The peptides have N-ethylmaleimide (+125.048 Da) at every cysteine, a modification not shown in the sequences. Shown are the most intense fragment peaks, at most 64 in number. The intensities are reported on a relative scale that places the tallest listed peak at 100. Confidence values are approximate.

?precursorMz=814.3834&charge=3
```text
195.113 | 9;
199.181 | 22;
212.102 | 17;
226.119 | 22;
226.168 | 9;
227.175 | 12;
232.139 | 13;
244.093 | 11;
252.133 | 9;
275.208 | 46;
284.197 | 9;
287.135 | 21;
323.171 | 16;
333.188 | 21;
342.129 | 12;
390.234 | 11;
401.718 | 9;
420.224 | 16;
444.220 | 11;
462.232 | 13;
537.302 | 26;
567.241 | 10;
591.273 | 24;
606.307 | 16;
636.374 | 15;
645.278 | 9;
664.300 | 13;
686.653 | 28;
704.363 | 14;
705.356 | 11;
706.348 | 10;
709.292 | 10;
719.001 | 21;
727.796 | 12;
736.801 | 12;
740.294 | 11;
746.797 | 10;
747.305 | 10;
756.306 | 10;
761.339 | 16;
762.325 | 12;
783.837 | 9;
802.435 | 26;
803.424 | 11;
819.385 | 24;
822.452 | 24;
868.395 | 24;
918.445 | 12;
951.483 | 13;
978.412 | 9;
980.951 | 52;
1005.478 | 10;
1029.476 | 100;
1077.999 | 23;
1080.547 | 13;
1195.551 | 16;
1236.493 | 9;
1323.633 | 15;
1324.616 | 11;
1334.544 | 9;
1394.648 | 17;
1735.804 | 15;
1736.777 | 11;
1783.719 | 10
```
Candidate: ASAGPPPGAPEDAGADEEWVFDKK
Estimated confidence: secure
Elemental formula: C108H157N27O38 | Monoisotopic mass: 2440.1183 Da | Share of listed intensity explained: 53% | Bond coverage: 14 of 23 | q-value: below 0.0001 | From protein: Myosin-binding protein C, cardiac-type (Mybpc3, P56741) | Position in protein: 693-716 | Residues the ladder does not order: A1-G4, P7-A9, P10-D12, G14-A15
Interpreted peaks: 195.113 [int(PP)], 212.102 [b3-H2O], 226.119 [int(AGP)], 244.093 [int(DAG)], 252.133 [int(GPP)], 275.208 [y2], 287.135 [b4], 323.171 [int(AGPP)], 342.129 [int(PED)], 390.234 [y3], 420.224 [int(PPPGA)], 537.302 [y4], 567.241 [int(PGAPED)], 636.374 [y5], 706.348 [b9], 822.452 [y6], 868.395 [y15^2], 951.483 [y7], 980.951 [y18^2], 1029.476 [y19^2], 1077.999 [y20^2], 1080.547 [y8], 1195.551 [y9], 1323.633 [y11], 1394.648 [y12], 1735.804 [y15]

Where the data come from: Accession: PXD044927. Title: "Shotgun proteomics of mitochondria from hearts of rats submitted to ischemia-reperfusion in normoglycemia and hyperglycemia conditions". This sample is of Rattus norvegicus origin. Study of how hyperglycemia affects heart sensitivity to ischemia-reperfusion. Isolated rat hearts were perfused ex vivo with normoglycemic or hyperglycemic Krebs-Henseleit buffer and submitted to ischemia-reperfusion, and cardiac mitochondria were analysed by label-free shotgun proteomics. Experimental condition: material: cardiac mitochondria; treatment: ex vivo ischemia-reperfusion; medium: hyperglycemic Krebs-Henseleit buffer. Digestion of the proteins employed trypsin. Data were collected on Q Exactive HF.